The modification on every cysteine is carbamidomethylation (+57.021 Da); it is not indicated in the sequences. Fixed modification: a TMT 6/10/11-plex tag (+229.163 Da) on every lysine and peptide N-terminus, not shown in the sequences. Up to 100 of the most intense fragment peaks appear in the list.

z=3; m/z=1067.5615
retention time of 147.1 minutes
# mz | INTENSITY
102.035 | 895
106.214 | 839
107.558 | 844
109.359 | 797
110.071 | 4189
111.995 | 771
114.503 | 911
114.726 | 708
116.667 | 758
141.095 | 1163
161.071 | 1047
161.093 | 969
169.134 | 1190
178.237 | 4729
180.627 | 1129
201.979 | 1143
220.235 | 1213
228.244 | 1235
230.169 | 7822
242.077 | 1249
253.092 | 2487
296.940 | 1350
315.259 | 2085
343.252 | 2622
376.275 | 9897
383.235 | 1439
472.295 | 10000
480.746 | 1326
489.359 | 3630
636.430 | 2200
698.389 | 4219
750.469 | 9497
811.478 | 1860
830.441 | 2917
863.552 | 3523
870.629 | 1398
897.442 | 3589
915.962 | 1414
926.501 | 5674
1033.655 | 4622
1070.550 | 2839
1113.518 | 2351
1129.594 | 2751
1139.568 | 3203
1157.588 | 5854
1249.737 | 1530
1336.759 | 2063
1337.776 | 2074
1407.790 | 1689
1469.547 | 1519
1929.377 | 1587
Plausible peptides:
* IEPELDGSSPVTSHDASTN[+0.9840]GLINFIK (0.98)
Formula: C135[13C]8H228N32[15N]2O48
Calculated mass: 3199.6654 Da
Mass error: -0.9 ppm
Explained intensity: 75%
Bond coverage: 17 of 25
Organism: Felis catus
Neutral mass: 3199.663 Da
Peak annotations: 472.295 [b2]; 376.275 [y1]; 750.469 [y4]; 230.169 [intact tag]; 1157.588 [b9]; 926.501 [b6]; 1033.655 [y7]; 698.389 [b4]; 110.071 [imm H]; 489.359 [y2]; 897.442 [b15++]; 863.552 [y5]; 1139.568 [b9-H2O]; 830.441 [y13++]; 1070.550 [b8]; 1129.594 [a9]; 343.252 [b1]; 253.092 [int HD]; 636.430 [y3]; 315.259 [a1]; 1336.759 [y10]; 811.478 [b5]; 1407.790 [y11]; 1249.737 [y9]; 915.962 [y15-NH3++]

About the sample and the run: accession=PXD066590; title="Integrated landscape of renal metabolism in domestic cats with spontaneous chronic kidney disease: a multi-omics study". Taxon: Felis catus. Digest: trypsin. Instrument for these spectra: Orbitrap Fusion Lumos.